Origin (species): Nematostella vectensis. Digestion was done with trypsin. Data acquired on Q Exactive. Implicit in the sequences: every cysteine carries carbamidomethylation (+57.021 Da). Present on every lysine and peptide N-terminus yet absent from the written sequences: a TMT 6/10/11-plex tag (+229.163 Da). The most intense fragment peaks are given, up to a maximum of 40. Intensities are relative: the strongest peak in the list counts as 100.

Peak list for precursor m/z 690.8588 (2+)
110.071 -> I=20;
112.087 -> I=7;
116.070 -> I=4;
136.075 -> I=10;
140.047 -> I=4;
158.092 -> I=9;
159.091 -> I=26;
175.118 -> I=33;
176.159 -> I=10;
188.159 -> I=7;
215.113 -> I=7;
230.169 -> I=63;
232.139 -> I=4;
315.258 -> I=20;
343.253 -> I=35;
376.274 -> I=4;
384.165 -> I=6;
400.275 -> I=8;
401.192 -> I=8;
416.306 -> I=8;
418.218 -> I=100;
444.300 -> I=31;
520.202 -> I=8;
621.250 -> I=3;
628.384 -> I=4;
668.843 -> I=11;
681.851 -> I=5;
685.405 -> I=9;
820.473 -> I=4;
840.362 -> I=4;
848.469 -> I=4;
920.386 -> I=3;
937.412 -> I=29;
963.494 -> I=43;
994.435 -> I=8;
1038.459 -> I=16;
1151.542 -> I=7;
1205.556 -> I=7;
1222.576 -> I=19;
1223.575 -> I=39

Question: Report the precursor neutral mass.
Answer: 1379.703 Da, i.e. (m/z − 1.00728) × 2.

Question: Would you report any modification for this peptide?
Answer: No, nothing to report.

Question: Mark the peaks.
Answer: 175.12 (y1), 232.14 (y2), 418.22 (y3), 840.36 (y7), 937.41 (y8), 1038.46 (y9), 343.25 (b1), 444.30 (b2), 628.38 (b4), 685.41 (b5), 848.47 (b6), 963.49 (b7), 158.09 (y1-NH3), 215.11 (y2-NH3), 401.19 (y3-NH3), 920.39 (y8-NH3), 315.26 (a1), 416.31 (a2), 820.47 (a6), 681.85 (precursor-H2O++), 520.20 (internal PSGYD), 112.09 (imm(R-NH3)), 136.08 (imm(Y)), 159.09 (imm(W)), 230.17 (intact tag)

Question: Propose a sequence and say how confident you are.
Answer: {"LTPSGYDWGR": 0.99}

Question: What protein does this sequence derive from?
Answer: MPN domain-containing protein (NEMVEDRAFT_v1g185061, A7S335), residues 2169 to 2178.

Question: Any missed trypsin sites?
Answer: No missed cleavages.

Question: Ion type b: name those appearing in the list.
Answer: b1, b2, b4, b5, b6 and b7.